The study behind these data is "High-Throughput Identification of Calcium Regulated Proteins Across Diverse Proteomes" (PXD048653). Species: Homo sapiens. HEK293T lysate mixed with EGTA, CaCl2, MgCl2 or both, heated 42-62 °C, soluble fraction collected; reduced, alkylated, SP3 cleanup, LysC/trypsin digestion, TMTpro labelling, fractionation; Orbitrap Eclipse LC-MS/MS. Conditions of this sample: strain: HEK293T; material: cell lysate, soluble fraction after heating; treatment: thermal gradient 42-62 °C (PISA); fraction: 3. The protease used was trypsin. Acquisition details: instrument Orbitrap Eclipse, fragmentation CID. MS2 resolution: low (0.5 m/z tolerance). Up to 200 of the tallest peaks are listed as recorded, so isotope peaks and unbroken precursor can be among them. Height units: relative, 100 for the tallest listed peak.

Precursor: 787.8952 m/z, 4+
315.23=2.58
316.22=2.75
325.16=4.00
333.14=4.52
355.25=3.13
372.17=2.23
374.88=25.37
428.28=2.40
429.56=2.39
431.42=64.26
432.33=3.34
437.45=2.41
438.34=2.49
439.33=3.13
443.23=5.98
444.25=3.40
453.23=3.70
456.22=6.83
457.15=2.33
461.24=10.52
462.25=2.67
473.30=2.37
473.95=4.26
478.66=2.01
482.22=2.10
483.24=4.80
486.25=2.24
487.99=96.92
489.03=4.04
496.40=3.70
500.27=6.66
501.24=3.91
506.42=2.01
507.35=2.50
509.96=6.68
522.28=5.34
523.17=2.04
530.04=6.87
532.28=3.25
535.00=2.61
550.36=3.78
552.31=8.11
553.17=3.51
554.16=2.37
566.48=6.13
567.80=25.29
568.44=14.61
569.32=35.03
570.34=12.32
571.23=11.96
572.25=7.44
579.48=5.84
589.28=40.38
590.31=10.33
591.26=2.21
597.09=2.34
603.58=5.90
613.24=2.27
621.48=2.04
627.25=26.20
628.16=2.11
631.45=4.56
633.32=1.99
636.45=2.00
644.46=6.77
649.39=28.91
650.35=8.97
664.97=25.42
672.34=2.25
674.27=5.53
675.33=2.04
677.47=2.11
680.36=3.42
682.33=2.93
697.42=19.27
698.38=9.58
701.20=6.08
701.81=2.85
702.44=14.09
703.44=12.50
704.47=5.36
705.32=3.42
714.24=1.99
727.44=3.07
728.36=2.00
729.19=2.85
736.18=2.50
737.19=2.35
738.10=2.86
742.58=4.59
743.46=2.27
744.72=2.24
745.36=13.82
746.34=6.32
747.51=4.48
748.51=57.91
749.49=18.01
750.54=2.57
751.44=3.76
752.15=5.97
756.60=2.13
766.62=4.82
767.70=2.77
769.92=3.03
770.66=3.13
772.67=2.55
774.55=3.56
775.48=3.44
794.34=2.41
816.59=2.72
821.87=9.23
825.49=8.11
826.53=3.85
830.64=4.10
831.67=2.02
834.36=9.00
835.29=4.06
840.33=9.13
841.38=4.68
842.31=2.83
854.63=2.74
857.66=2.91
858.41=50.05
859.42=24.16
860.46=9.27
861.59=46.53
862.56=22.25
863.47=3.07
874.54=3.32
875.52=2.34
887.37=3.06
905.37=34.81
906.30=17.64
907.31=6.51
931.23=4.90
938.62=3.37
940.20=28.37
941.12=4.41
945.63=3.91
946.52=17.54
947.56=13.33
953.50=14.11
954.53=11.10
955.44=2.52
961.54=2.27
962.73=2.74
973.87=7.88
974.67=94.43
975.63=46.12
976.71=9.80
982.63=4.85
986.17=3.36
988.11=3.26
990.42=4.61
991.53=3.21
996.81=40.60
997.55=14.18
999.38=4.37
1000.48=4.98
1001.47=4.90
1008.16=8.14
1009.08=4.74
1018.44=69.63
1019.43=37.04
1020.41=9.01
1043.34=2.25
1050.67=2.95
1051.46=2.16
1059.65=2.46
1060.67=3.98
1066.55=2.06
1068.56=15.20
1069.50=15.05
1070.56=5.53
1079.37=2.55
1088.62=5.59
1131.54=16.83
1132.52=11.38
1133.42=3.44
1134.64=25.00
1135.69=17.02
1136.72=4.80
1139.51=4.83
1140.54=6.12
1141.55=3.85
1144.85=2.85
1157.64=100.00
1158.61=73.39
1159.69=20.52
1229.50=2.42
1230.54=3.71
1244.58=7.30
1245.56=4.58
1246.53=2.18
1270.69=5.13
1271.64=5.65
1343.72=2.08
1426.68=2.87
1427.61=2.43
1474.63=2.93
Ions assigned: 333.14 [y(3) +QDA], 461.24 [y(4) +Q], 589.28 [y(5) +Q], 702.44 [y(6) +I], 946.52 [y(8) +PF], 1157.64 [y(10) +PN], 1270.69 [y(11) +I], 550.36 [b(3) +(tmtpro)-GTS], 649.39 [b(4) +V], 748.51 [b(5) +V], 374.88 [b(5)^2], 861.59 [b(6) +L], 431.42 [b(6)^2], 974.67 [b(7) +I], 487.99 [b(7)^2], 1134.64 [b(8) +C(cam)], 840.33 [b(13)^2], 940.20 [b(15)^2 +EA], 996.81 [b(16)^2 +I], 462.25 [y(4)+i], 590.31 [y(5)+i], 650.35 [b(4)+i], 749.49 [b(5)+i], 862.56 [b(6)+i], 947.56 [y(8)+i], 975.63 [b(7)+i], 1135.69 [b(8)+i], 1158.61 [y(10)+i]
Best candidate: (tmtpro)-GTSVVLIC(cam)PQDGM(ox)EAIPNPFIQQQDA
Confidence in the match: 90%
PTMs: a TMTpro tag on the N-terminus, carbamidomethylation on C8 and oxidation on M13; Molecular formula: C130[13C]7H219N33[15N]2O45S2; Calculated monoisotopic mass: 3147.5541 Da; Mass error: -0.8 ppm; Intensity explained: 45%; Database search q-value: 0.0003; From protein: U6 snRNA-associated Sm-like protein LSm7 (LSM7, Q9UK45); Species: Homo sapiens